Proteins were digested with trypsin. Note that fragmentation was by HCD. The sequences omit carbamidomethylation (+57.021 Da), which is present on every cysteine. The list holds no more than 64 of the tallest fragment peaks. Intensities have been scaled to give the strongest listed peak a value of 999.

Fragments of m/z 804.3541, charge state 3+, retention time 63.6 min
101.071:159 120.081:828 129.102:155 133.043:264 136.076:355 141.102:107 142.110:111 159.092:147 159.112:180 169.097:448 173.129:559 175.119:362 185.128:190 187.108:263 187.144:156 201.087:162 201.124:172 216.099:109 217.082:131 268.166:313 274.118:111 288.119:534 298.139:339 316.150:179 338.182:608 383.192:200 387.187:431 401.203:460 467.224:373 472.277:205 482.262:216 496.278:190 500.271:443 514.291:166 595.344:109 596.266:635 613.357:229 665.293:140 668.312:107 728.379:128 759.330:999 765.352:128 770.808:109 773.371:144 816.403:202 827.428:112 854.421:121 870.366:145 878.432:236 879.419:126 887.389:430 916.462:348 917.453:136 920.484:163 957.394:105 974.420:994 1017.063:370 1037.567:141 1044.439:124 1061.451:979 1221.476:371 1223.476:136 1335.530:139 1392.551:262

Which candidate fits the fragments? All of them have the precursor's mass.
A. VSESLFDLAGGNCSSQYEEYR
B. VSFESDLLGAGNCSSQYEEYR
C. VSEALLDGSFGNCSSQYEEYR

Answer: C
How many b and y ions does each candidate match? 13 for A, 12 for B and 17 for C.

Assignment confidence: high, 99%
Peaks accounted for: 759.330: y5; 974.420: y7; 1061.451: y8; 120.081: immonium F; 596.266: y4; 338.182: y2; 288.119: SEA internal; 401.203: SEAL internal; 169.097: b2-H2O; 500.271: b5; 387.187: b4; 887.389: y6; 467.224: y3; 1221.476: y9; 175.119: y1; 136.076: immonium Y; 298.139: b3-H2O; 133.043: immonium C(cam); 187.108: b2; 1392.551: y11; 613.357: b6; 482.262: b5-H2O; 472.277: a5; 185.128: AL internal; 159.112: a2; 316.150: b3; 201.087: EA internal; 101.071: immonium Q; 870.366: y6-NH3; 1335.530: y10; 217.082: SE internal; 728.379: b7; 854.421: b9-H2O; 216.099: SQ internal; 595.344: b6-H2O; 957.394: y7-NH3